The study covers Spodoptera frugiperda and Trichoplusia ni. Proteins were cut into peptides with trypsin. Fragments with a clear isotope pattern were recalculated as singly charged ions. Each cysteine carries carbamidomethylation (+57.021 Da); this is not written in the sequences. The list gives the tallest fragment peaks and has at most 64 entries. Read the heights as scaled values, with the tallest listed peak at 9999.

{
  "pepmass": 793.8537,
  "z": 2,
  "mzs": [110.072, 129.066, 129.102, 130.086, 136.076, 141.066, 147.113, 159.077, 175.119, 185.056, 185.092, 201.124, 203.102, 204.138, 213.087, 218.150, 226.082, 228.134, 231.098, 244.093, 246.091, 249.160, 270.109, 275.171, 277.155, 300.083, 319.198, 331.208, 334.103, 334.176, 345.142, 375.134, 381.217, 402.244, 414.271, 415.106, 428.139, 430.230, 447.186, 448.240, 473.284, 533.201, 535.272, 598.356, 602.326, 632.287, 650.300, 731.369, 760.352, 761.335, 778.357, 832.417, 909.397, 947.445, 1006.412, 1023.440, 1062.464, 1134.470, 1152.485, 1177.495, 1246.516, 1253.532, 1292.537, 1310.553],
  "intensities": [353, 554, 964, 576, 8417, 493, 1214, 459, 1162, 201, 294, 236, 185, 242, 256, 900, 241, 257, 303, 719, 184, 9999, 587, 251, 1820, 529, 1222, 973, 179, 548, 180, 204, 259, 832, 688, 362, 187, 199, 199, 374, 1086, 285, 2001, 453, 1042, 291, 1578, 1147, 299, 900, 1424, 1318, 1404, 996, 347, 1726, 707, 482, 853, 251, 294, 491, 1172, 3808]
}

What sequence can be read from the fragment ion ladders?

The precursor ion (m/z 793.8537, charge 2+) has a neutral mass of 1585.693 Da.

y ions, from the C-terminus, starting at water plus a proton (19.018):
y1 147.113: +128.095 = K
y2 218.150: +71.037 = A
y3 319.198: +101.048 = T
y4 448.240: +129.042 = E
y5 535.272: +87.032 = S
y6 650.300: +115.028 = D
y7 778.357: +128.057 = Q
y8 909.397: +131.040 = M
y9 1023.440: +114.043 = N
y10 1152.485: +129.045 = E
y11 1253.532: +101.047 = T
y12 1310.553: +57.021 = G
What is left from the last y ion to MH+: 276.15 = a gap that could be L/I + Y

From the N-terminus, the b series, with one proton (1.007) as its origin:
b2 277.155: +276.148 = a gap that could be L/I + Y
b3 334.176: +57.021 = G

So far the sequence reads [276.148 Da]GTENMQDSETAK, with masses in place of the unread parts.

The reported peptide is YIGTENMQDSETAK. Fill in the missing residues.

Gap 276.148 -> YI (276.147)
The peptide's calculated mass is 1585.693 Da.

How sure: almost certain
Matched peaks: 147.11 (y_1), 218.15 (y_2), 319.20 (y_3), 448.24 (y_4), 535.27 (y_5), 650.30 (y_6), 778.36 (y_7), 909.40 (y_8), 1023.44 (y_9), 1152.49 (y_10), 1253.53 (y_11), 1310.55 (y_12), 277.16 (b_2), 334.18 (b_3), 129.10 (y_1-H2O), 130.09 (y_1-NH3), 201.12 (y_2-NH3), 430.23 (y_4-H2O), 632.29 (y_6-H2O), 760.35 (y_7-H2O), 761.34 (y_7-NH3), 1006.41 (y_9-NH3), 1134.47 (y_10-H2O), 1292.54 (y_12-H2O), 249.16 (a_2), 141.07 (internal GT-H2O), 159.08 (internal GT), 203.10 (internal TE-CO), 213.09 (internal TE-H2O), 226.08 (internal EN-H2O), 231.10 (internal TE), 244.09 (internal EN), 246.09 (internal NM), 345.14 (internal TEN), 375.13 (internal ENM), 136.08 (Y immonium)